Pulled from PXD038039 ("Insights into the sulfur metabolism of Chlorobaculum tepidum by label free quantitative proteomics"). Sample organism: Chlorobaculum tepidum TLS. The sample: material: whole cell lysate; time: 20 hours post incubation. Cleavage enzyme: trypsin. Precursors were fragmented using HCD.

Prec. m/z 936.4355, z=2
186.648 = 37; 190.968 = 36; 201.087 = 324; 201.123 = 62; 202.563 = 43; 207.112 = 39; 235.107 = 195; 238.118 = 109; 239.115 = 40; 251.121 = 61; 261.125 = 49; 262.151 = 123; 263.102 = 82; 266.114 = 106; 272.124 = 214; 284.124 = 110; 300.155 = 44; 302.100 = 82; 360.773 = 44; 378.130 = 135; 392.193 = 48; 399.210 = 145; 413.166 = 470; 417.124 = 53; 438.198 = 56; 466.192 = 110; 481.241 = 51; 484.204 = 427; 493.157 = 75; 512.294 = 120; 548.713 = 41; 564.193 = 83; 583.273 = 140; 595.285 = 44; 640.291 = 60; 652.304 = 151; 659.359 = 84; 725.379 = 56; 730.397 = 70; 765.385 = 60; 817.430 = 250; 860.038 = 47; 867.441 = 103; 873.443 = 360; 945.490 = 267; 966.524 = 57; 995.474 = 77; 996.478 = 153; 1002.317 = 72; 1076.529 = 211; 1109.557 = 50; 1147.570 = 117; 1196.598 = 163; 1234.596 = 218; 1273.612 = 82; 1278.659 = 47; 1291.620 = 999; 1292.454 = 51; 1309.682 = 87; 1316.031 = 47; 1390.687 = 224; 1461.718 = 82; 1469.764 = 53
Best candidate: DFDDALSIETLGNGGGYK - strong, 90%
Elemental formula: C81H122N20O31 | Theoretical neutral mass: 1870.8585 Da | Precursor error: -1.1 ppm | Explained intensity: 12% | Bond coverage: 9 of 17 | Protein match: Ribonuclease R (rnr, Q8KF23) | Residues: 267-284 | Taxon: Chlorobaculum tepidum | Precursor neutral mass: 1870.856 Da | Residues the ladder does not order: D1-F2, L6-I8, E9-T10, G14-K18
Explained peaks:
186.648 = 37 [?]; 190.968 = 36 [?]; 201.087 = 324 [?]; 201.123 = 62 [?]; 202.563 = 43 [?]; 207.112 = 39 [?]; 235.107 = 195 [a2]; 238.118 = 109 [?]; 239.115 = 40 [?]; 251.121 = 61 [?]; 261.125 = 49 [?]; 262.151 = 123 [?]; 263.102 = 82 [b2]; 266.114 = 106 [?]; 272.124 = 214 [?]; 284.124 = 110 [?]; 300.155 = 44 [?]; 302.100 = 82 [?]; 360.773 = 44 [?]; 378.130 = 135 [b3]; 392.193 = 48 [?]; 399.210 = 145 [?]; 413.166 = 470 [?]; 417.124 = 53 [?]; 438.198 = 56 [?]; 466.192 = 110 [?]; 481.241 = 51 [y5]; 484.204 = 427 [?]; 493.157 = 75 [b4]; 512.294 = 120 [?]; 548.713 = 41 [?]; 564.193 = 83 [b5]; 583.273 = 140 [?]; 595.285 = 44 [y6]; 640.291 = 60 [?]; 652.304 = 151 [y7]; 659.359 = 84 [?]; 725.379 = 56 [?]; 730.397 = 70 [?]; 765.385 = 60 [y8]; 817.430 = 250 [?]; 860.038 = 47 [?]; 867.441 = 103 [?]; 873.443 = 360 [?]; 945.490 = 267 [?]; 966.524 = 57 [?]; 995.474 = 77 [y10]; 996.478 = 153 [?]; 1002.317 = 72 [?]; 1076.529 = 211 [?]; 1109.557 = 50 [?]; 1147.570 = 117 [?]; 1196.598 = 163 [?]; 1234.596 = 218 [?]; 1273.612 = 82 [?]; 1278.659 = 47 [?]; 1291.620 = 999 [?]; 1292.454 = 51 [?]; 1309.682 = 87 [?]; 1316.031 = 47 [?]; 1390.687 = 224 [?]; 1461.718 = 82 [?]; 1469.764 = 53 [?]